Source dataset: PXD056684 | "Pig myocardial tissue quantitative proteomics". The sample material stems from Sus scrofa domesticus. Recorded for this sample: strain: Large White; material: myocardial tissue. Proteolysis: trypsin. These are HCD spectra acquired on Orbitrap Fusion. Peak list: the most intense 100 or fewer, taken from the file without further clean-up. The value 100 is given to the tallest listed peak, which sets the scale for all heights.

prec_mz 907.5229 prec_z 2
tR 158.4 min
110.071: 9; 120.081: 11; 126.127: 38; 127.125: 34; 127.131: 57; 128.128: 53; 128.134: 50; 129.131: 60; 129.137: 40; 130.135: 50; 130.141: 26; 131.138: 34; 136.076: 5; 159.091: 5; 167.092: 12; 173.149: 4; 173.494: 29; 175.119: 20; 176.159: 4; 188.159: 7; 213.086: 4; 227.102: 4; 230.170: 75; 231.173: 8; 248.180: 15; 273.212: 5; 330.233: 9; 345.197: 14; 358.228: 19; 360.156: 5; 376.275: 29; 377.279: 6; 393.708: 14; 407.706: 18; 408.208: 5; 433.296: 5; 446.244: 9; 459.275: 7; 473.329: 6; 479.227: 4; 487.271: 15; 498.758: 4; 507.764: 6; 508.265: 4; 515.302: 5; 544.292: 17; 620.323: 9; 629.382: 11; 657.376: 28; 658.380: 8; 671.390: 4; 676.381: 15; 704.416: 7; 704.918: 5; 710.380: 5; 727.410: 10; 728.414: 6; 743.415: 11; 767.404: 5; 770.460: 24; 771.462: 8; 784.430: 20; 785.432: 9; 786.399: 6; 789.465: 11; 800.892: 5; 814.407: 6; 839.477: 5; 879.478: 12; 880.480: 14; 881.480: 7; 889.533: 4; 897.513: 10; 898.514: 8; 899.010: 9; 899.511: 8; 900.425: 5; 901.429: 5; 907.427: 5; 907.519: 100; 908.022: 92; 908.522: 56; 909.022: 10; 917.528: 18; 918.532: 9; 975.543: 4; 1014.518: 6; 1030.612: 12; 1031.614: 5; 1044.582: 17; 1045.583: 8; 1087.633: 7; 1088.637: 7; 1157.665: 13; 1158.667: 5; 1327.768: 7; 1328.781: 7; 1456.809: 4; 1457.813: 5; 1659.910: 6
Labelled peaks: 120.081 (imm. F), 126.127 (tag reporter), 127.125 (tag reporter), 127.131 (tag reporter), 128.128 (tag reporter), 128.134 (tag reporter), 129.131 (tag reporter), 129.137 (tag reporter), 130.135 (tag reporter), 130.141 (tag reporter), 131.138 (tag reporter), 175.119 (y1), 230.170 (intact tag), 231.173 (intact tag isotope), 330.233 (a1), 358.228 (b1), 459.275 (a2), 487.271 (b2), 544.292 (b3), 629.382 (a4), 657.376 (b4), 658.380 (b4 isotope), 710.380 (y7-NH3), 727.410 (y7), 728.414 (y7 isotope), 767.404 (y8-NH3), 770.460 (b5), 771.462 (b5 isotope), 784.430 (y8), 785.432 (y8 isotope), 880.480 (y9-NH3), 881.480 (y9-NH3 isotope), 889.533 (a6), 897.513 (y9), 898.514 (y9 isotope), 899.511 (y9 2nd isotope), 907.519 (p^2), 908.022 (p^2 isotope), 908.522 (p^2 2nd isotope), 909.022 (p^2 3rd isotope), 917.528 (b6), 918.532 (b6 isotope), 1030.612 (b7), 1031.614 (b7 isotope), 1044.582 (y10), 1045.583 (y10 isotope), 1087.633 (b8), 1088.637 (b8 isotope), 1157.665 (y11), 1158.667 (y11 isotope), 1327.768 (y13), 1328.781 (y13 isotope), 1456.809 (y14), 1457.813 (y14 isotope)
Proposed sequence: [TMT6plex]-QEGIIFIGPPSSAIR, 99%
Theoretical neutral mass: 1813.0301 Da
Precursor mass error: +0.6 ppm
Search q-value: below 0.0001
Order taken from the database: P9-I14